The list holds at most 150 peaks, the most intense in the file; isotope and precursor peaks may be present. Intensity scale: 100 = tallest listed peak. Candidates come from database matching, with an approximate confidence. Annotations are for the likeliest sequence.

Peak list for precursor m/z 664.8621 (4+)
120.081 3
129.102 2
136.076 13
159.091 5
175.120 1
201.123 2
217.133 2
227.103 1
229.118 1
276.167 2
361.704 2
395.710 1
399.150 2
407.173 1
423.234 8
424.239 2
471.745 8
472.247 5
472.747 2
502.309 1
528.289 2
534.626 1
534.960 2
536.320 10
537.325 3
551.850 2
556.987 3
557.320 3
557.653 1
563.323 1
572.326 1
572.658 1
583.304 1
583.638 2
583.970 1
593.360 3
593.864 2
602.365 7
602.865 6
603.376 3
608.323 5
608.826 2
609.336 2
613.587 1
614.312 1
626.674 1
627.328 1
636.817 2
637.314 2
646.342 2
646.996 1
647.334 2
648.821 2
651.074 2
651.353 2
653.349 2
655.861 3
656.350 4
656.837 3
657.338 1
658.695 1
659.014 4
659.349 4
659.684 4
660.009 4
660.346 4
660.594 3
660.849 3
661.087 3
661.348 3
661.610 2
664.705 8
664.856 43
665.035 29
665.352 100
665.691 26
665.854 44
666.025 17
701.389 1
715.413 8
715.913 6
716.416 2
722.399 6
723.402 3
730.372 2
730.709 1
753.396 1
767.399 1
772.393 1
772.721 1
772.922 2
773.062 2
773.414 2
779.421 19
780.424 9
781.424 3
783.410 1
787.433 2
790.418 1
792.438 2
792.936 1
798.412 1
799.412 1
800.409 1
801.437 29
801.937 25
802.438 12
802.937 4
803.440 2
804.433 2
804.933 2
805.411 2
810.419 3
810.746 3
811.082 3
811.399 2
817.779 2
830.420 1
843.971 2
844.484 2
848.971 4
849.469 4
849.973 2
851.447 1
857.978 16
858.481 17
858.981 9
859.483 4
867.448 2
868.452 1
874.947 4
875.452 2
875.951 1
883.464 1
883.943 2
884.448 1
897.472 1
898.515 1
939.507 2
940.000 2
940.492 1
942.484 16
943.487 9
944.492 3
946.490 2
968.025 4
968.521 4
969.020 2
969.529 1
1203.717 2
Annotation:
* 175.120 = y1
* 276.167 = y2
* 423.234 = y3
* 536.320 = y4
* 722.399 = y5
* 361.704 = y5 2+
* 779.421 = y6
* 942.484 = y7
* 471.745 = y7 2+
* 528.289 = y8 2+
* 614.312 = y10 2+
* 502.309 = b10 2+
* 1203.717 = b12
* 602.365 = b12 2+
* 715.413 = b14 2+
* 772.922 = b15 2+
* 801.437 = b16 2+
* 534.626 = b16 3+
* 857.978 = b17 2+
* 572.326 = b17 3+
* 939.507 = b18 2+
* 626.674 = b18 3+
* 968.025 = b19 2+
* 874.947 = y15-H2O 2+
* 593.360 = b12-H2O 2+
* 792.438 = b16-H2O 2+
* 848.971 = b17-H2O 2+
* 849.469 = b17-NH3 2+
* 201.123 = internal-VT
* 227.103 = internal-PE
* 399.150 = internal-PEDG
* 407.173 = internal-YGW
* 120.081 = immonium F
* 136.076 = immonium Y
* 159.091 = immonium W
* 424.239 = y3 isotope
* 472.247 = y7 2+ isotope
* 472.747 = y7 2+ 2nd isotope
* 534.960 = b16 3+ isotope
* 537.325 = y4 isotope
* 572.658 = b17 3+ isotope
* 593.864 = b12-H2O 2+ isotope
* 602.865 = b12 2+ isotope
* 715.913 = b14 2+ isotope
* 716.416 = b14 2+ 2nd isotope
* 723.402 = y5 isotope
* 780.424 = y6 isotope
* 781.424 = y6 2nd isotope
* 792.936 = b16-H2O 2+ isotope
* 801.937 = b16 2+ isotope
* 802.438 = b16 2+ 2nd isotope
* 802.937 = b16 2+ 3rd isotope
* 849.973 = b17-NH3 2+ isotope
* 858.481 = b17 2+ isotope
* 858.981 = b17 2+ 2nd isotope
* 859.483 = b17 2+ 3rd isotope
* 875.452 = y15-H2O 2+ isotope
* 875.951 = y15-H2O 2+ 2nd isotope
* 943.487 = y7 isotope
* 944.492 = y7 2nd isotope
* 968.521 = b19 2+ isotope
* 969.020 = b19 2+ 2nd isotope
* 969.529 = b19 2+ 3rd isotope
Peptide: LAAKQGAHIIVTPEDGIYGWIFTR - 99%
Modified residues: none
Calculated mass: 2655.4173 Da
Precursor mass error: +0.7 ppm
Explained intensity: 44%
Bond coverage: 12 of 23
Measured neutral mass: 2655.419 Da
Order not fixed by the main ion series: L1-I10, V11-T12, P13-E14

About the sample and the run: The sample: run type: standard. Fragment ions were generated by HCD. These are synthetic peptides, not a digest.